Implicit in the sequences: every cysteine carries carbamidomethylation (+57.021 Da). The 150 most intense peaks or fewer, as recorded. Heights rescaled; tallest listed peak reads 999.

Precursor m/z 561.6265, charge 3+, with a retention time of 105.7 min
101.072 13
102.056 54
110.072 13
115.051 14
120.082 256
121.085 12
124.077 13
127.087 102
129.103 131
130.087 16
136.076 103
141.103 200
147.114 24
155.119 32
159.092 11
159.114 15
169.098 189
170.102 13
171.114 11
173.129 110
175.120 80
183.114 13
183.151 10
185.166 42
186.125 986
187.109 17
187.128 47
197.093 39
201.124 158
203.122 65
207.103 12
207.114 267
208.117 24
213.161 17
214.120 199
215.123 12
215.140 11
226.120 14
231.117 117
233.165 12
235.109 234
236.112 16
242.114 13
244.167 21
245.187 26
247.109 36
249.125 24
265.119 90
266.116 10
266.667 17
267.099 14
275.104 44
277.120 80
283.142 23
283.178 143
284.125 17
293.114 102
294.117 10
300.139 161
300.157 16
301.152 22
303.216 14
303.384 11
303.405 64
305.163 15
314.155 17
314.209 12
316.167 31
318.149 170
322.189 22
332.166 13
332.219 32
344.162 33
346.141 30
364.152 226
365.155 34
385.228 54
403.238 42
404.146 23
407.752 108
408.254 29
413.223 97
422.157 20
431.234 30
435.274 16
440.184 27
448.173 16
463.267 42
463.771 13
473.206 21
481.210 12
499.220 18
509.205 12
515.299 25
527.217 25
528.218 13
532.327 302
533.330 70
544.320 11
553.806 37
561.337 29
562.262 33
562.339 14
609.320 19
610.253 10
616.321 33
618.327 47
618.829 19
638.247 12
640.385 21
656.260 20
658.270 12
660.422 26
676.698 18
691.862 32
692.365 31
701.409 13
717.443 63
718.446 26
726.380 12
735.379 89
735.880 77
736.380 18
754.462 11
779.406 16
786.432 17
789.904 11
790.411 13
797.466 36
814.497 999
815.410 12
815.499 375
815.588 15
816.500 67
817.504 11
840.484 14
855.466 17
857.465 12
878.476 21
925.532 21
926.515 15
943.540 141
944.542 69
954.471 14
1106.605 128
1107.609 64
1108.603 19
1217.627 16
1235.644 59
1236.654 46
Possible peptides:
  NVSFEYEPGKPIFR, probability 99%
Modified residues: none
Backbone bonds with an ion: 12 of 13
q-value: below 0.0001
Stretches of unproven order: N1-V2
Peak labels: [(175.120, "y1"), (322.189, "y2"), (435.274, "y3"), (532.327, "y4"), (266.667, "y4++"), (660.422, "y5"), (717.443, "y6"), (814.497, "y7"), (407.752, "y7++"), (943.540, "y8"), (1106.605, "y9"), (553.806, "y9++"), (1235.644, "y10"), (618.327, "y10++"), (691.862, "y11++"), (735.379, "y12++"), (214.120, "b2"), (301.152, "b3"), (305.163, "y2-NH3"), (515.299, "y4-NH3"), (797.466, "y7-NH3"), (925.532, "y8-H2O"), (926.515, "y8-NH3"), (463.267, "y8-H2O++"), (1217.627, "y10-H2O"), (609.320, "y10-H2O++"), (726.380, "y12-H2O++"), (197.093, "b2-NH3"), (283.142, "b3-H2O"), (284.125, "b3-NH3"), (186.125, "a2"), (159.114, "internal VS-CO"), (169.098, "internal VS-H2O"), (187.109, "internal VS"), (207.114, "internal SF-CO"), (235.109, "internal SF"), (249.125, "internal FE-CO"), (265.119, "internal EY-CO"), (275.104, "internal EY-H2O"), (277.120, "internal FE"), (283.178, "internal PGK"), (293.114, "internal EY"), (346.141, "internal SFE-H2O"), (364.152, "internal SFE"), (404.146, "internal EYE-H2O"), (422.157, "internal EYE"), (440.184, "internal FEY"), (527.217, "internal SFEY"), (640.385, "internal PGKPIF"), (102.056, "immonium E"), (120.082, "immonium F"), (136.076, "immonium Y"), (121.085, "immonium F isotope"), (170.102, "internal VS-H2O isotope"), (187.128, "a2 isotope"), (208.117, "internal SF-CO isotope"), (215.123, "b2 isotope"), (236.112, "internal SF isotope"), (294.117, "internal EY isotope"), (365.155, "internal SFE isotope"), (408.254, "y7++ isotope"), (463.771, "y8-H2O++ isotope"), (528.218, "internal SFEY isotope"), (533.330, "y4 isotope"), (618.829, "y10++ isotope"), (692.365, "y11++ isotope"), (718.446, "y6 isotope"), (735.880, "y12++ isotope"), (736.380, "y12++ 2nd isotope"), (815.499, "y7 isotope"), (816.500, "y7 2nd isotope"), (817.504, "y7 3rd isotope"), (944.542, "y8 isotope"), (1107.609, "y9 isotope"), (1108.603, "y9 2nd isotope"), (1236.654, "y10 isotope")]

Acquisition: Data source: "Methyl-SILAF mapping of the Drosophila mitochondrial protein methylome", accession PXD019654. Sample from Drosophila melanogaster. The study maps mitochondrial protein methylation in Drosophila larvae using stable isotope labelling of amino acids in flies (methyl-SILAF) on holidic food. These runs appear to test whether folate species contribute methyl groups to proteins: larvae were fed heavy-labelled serine and total lysates were compared with a background run. Digestion: trypsin. The spectra were recorded with HCD fragmentation.